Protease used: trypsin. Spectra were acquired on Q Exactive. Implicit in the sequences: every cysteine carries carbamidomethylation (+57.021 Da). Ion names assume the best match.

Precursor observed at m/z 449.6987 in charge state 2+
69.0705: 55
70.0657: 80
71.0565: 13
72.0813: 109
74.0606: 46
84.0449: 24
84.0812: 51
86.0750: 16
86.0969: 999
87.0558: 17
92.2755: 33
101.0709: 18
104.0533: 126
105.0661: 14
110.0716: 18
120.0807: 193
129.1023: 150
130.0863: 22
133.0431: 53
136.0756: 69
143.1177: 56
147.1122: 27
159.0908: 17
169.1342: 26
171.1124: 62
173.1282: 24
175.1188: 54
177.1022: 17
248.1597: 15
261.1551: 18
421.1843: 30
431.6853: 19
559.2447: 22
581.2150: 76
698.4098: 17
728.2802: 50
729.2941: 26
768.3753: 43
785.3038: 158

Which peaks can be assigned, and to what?
147.1122 y1; 261.1551 y2; 421.1843 y3; 581.2150 y4; 728.2802 y5; 785.3038 y6; 171.1124 b2; 129.1023 y1-18; 130.0863 y1-17; 143.1177 a2; 84.0812 imm. K-17; 86.0969 imm. L/I; 87.0558 imm. N; 120.0807 imm. F; 133.0431 imm. C(cam)

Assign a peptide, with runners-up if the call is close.
1) IGFCCNK (99%)

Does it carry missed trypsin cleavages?
No missed cleavages.

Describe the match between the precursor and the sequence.
Theoretical m/z 449.6991; mass error -0.9 ppm.